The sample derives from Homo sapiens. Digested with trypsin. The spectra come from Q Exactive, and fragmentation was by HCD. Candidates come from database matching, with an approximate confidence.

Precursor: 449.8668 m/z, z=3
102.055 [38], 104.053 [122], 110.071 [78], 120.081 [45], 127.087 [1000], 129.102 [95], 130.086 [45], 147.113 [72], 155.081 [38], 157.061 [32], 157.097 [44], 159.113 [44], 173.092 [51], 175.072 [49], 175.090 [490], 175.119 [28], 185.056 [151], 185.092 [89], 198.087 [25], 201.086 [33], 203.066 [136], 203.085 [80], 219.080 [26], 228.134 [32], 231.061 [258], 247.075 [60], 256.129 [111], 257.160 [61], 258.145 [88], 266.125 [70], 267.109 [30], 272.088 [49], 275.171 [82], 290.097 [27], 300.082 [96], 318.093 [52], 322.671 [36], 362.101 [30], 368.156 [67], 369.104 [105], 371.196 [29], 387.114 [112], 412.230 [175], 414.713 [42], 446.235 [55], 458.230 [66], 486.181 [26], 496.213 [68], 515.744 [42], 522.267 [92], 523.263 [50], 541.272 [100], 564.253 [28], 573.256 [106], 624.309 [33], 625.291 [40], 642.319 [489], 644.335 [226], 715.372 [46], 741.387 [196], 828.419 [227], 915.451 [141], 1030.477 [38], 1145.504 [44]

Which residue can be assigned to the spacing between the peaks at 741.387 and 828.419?
Observed 87.032, residue mass 87.032, matched to serine (S).

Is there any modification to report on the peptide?
The answer is no.

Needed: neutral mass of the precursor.
Computed: 1346.579 Da. Method: (m/z − 1.00728) × 3.

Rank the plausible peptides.
AMDDSSVTEHQK
Match confidence: 0.99
Alternatives: nothing close

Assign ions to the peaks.
147.113 is y1 | 275.171 is y2 | 412.230 is y3 | 541.272 is y4 | 642.319 is y5 | 741.387 is y6 | 371.196 is y6^2 | 828.419 is y7 | 414.713 is y7^2 | 915.451 is y8 | 458.230 is y8^2 | 1030.477 is y9 | 515.744 is y9^2 | 1145.504 is y10 | 573.256 is y10^2 | 203.085 is b2 | 129.102 is y1-H2O | 130.086 is y1-NH3 | 257.160 is y2-H2O | 258.145 is y2-NH3 | 523.263 is y4-H2O | 624.309 is y5-H2O | 625.291 is y5-NH3 | 564.253 is y10-H2O^2 | 175.090 is a2 | 157.061 is int SS-H2O | 175.072 is int SS | 185.056 is int DS-H2O | 203.066 is int DS | 219.080 is int MD-CO | 231.061 is int DD | 247.075 is int MD | 266.125 is int HQ | 267.109 is int EH | 272.088 is int DSS-H2O | 290.097 is int DSS | 300.082 is int DDS-H2O | 318.093 is int DDS | 362.101 is int MDD | 368.156 is int TEH | 496.213 is int TEHQ | 102.055 is immonium E | 104.053 is immonium M | 110.071 is immonium H

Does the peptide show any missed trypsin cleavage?
It has none.